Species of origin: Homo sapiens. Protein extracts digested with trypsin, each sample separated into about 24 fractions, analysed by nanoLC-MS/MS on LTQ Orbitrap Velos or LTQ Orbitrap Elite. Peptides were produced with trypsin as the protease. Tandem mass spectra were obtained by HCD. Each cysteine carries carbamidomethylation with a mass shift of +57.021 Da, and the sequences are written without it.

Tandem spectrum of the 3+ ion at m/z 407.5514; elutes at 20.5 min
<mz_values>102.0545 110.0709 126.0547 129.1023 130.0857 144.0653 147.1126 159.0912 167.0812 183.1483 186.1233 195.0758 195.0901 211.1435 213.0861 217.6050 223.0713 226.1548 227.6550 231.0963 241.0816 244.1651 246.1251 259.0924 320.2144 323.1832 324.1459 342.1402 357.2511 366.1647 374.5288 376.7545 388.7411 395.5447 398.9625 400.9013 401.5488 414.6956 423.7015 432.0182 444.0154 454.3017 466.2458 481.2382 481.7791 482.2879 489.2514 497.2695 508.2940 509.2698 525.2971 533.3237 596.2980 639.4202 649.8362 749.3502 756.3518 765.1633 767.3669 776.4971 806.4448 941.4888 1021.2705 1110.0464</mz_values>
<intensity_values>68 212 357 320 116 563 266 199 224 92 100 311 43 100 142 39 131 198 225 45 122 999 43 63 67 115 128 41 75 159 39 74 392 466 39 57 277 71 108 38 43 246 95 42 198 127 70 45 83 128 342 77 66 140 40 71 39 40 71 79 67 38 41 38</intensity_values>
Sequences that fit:
* (ac)-ESWHGKPLPK - firm, 99%
Modifications: acetylation on the N-terminus; Calculated mass: 1219.6350 Da; Precursor error: -2.1 ppm; Backbone bonds with an ion: 8 of 9; Protein match: Transketolase (TKT, P29401); Location: 255-264; Species: Homo sapiens; Precursor neutral mass: 1219.632 Da
Marked peaks:
mz,ion
102.05,imm(E)
110.07,imm(H)
129.10,y1-H2O
130.09,y1-NH3
144.07,a1
147.11,y1
159.09,imm(W)
183.15,internal PL-CO
186.12,internal GK
211.14,internal PL
226.15,y2-H2O
227.66,y4++
231.10,a2
241.08,b2-H2O
244.17,y2
259.09,b2
320.21,y6++
323.18,internal HGK
324.15,internal WH
357.25,y3
388.74,y7++
401.55,precursor-H2O+++
423.70,b7-H2O++
454.30,y4
481.78,y8++
489.25,b8++
525.30,y9++
639.42,y6